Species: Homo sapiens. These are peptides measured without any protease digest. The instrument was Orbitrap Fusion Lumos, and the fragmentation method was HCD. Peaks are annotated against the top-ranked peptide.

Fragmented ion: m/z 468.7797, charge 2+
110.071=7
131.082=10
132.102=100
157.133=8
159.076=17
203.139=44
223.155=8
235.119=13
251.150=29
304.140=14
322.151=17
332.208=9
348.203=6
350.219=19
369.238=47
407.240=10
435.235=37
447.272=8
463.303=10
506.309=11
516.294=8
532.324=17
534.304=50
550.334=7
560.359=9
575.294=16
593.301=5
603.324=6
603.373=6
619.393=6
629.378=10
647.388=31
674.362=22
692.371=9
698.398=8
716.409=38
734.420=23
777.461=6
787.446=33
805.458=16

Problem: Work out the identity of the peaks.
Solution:
132.102  y1 +L
203.139  y2 +A
322.151  b3 +SPH
435.235  b4 +L
534.304  b5 +V
647.388  b6 +L
734.420  b7 +S
805.458  b8 +A
304.140  b3-H2O
516.294  b5-H2O
629.378  b6-H2O
716.409  b7-H2O
787.446  b8-H2O
407.240  a4
506.309  a5
619.393  a6
777.461  a8
131.082  internal-SA-CO
159.076  internal-SA
223.155  internal-HL-CO
235.119  internal-PH
251.150  internal-HL
348.203  internal-PHL
350.219  internal-HLV
447.272  internal-PHLV
463.303  internal-HLVL
560.359  internal-PHLVL
110.071  imm(H)

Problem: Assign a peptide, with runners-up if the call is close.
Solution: SPHLVLSAL
ID confidence: 99%

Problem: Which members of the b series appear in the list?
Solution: b3, b4, b5, b6, b7 and b8.

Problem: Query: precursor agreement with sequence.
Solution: The error is +0.9 ppm relative to the theoretical m/z of 468.7793.

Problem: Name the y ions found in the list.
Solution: y1 and y2.